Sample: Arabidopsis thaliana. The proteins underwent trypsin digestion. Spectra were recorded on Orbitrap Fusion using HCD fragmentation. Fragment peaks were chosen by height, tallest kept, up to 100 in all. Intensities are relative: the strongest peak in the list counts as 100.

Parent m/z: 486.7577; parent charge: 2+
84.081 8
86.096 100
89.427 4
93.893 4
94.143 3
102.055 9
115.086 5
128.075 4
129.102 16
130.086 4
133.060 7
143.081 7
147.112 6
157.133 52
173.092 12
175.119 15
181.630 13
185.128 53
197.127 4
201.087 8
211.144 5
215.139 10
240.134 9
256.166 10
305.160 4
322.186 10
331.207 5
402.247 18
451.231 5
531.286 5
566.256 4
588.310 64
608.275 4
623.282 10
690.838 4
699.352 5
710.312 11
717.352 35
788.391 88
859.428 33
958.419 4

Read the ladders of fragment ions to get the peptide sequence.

The 2+ precursor ion, m/z 486.7577, has neutral mass 971.501 Da.

With water plus a proton (19.018) as the starting point, the y ladder from the C-terminus reads:
y1 175.119: +156.101 = R
y(n) 331.207: +156.088 = maybe R, or G + V; order not shown
y(n) 402.247: +71.040 = A
y(n) 531.286: +129.039 = E
y(n) 588.310: +57.024 = G
y(n) 717.352: +129.042 = E
y(n) 788.391: +71.039 = A
y(n) 859.428: +71.037 = A
From the last y ion to the whole peptide (MH+): 113.08 = L/I

Take a proton (1.007) as the start and read the b series from the N-terminus:
b2 185.128: +184.121 = maybe A + L/I; order not shown
b3 256.166: +71.038 = A

Partial sequence: LAAEGEA(156.088 Da)R. Leu and Ile weigh the same, so both are written L.

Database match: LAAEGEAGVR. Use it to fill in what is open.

GV weighs 156.090, for the gap of 156.088.
Whole peptide: calculated 971.504 Da, measured 971.501.

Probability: 99%
Peak identities:
86.096 immonium L/I
788.391 y8
588.310 y6
185.128 b2
157.133 a2
717.352 y7
859.428 y9
402.247 y4
175.119 y1
173.092 AE-28 internal
256.166 b3
102.055 immonium E
201.087 AE internal
143.081 AA internal
331.207 y3
115.086 AA-28 internal
531.286 y5